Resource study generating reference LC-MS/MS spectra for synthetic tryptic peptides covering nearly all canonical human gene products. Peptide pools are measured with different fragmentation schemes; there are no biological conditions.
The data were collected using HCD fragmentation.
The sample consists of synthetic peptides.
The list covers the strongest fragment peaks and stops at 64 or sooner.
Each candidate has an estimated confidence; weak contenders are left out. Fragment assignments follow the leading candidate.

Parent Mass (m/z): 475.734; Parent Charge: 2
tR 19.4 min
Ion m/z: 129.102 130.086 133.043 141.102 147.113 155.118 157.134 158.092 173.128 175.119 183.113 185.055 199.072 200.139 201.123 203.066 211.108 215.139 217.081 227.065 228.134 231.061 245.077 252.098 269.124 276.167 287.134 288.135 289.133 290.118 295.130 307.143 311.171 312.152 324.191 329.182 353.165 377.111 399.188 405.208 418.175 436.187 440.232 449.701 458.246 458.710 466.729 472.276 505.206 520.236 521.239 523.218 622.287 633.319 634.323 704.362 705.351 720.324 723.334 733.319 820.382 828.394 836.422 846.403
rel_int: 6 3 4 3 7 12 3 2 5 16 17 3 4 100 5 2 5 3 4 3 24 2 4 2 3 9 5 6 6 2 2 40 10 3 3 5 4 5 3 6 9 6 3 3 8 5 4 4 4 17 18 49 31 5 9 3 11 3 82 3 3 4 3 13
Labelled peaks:
129.102  y1-H2O
130.086  y1-NH3
133.043  imm(C(cam))
147.113  y1
173.128  internal TV-CO
183.113  internal TV-H2O
199.072  internal SE-H2O
200.139  a2
201.123  internal TV
211.108  b2-NH3
215.139  internal LT
217.081  internal SE
228.134  b2
289.133  y2-H2O
290.118  y2-NH3
307.143  y2
311.171  b3-H2O
312.152  b3-NH3
329.182  b3
353.165  y6-H2O++
377.111  internal SEC(cam)
418.175  y3-H2O
436.187  y3
466.729  prec-H2O++
505.206  y4-H2O
523.218  y4
622.287  y5
723.334  y6
836.422  y7
Suggested sequence: NLTVSEC(cam)K
Probability: 0.99
Other candidates: none
PTMs: carbamidomethylation on C7 | Chemical formula: C38H67N11O15S | Calculated mass: 949.4539 Da | Precursor neutral mass: 949.453 Da | Order taken from the database: none